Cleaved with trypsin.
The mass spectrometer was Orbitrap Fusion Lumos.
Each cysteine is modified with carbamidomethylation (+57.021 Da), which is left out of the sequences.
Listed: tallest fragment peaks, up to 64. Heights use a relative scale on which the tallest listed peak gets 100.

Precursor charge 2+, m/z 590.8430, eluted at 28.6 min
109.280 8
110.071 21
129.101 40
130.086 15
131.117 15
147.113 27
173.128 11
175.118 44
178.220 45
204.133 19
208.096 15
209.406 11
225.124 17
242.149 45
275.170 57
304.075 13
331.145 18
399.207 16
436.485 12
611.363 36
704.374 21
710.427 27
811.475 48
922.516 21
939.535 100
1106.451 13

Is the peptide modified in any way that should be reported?
Negative.

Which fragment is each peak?
y(1)	175.118
y(3)	399.207
y(5)	611.363
y(6)	710.427
y(7)	811.475
y(8)	939.535
b(2)	242.149
y(8)-NH3	922.516
b(2)-NH3	225.124
Imm-H	110.071

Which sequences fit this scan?
LQQTVVLSHR
Conf.: 0.99
Close rivals: n/a